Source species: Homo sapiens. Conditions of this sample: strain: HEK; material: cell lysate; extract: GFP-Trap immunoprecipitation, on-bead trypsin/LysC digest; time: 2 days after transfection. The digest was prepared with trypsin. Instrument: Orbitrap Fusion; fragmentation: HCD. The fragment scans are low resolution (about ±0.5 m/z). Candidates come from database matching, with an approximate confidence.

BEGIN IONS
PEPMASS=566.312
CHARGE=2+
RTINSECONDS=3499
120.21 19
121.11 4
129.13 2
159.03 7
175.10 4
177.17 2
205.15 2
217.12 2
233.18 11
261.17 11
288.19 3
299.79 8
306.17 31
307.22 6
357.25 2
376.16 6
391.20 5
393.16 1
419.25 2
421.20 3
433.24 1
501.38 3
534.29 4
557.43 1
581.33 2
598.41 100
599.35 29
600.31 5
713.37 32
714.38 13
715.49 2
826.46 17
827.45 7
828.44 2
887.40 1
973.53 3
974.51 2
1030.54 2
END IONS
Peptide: LENKLIDMR
Conf.: very likely
Modifications: none; Formula: C48H86N14O15S; Calculated mass: 1130.6118 Da; Intensity explained: 58%; Backbone bonds with an ion: 4 of 8; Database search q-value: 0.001; Source protein: Kinesin-like protein KIF13A (KIF13A, Q9H1H9); Species: Homo sapiens; Precursor neutral mass: 1130.609 Da; Residues whose order the peaks leave open: L1-L5
Matched peaks:
b5: 598.41
y2: 306.17
b5 13C: 599.35
b7: 826.46
b5++: 299.79
b7 13C: 827.45
y1: 175.10
y4: 534.29
y3: 421.20
y2-H2O: 288.19
b5-NH3: 581.33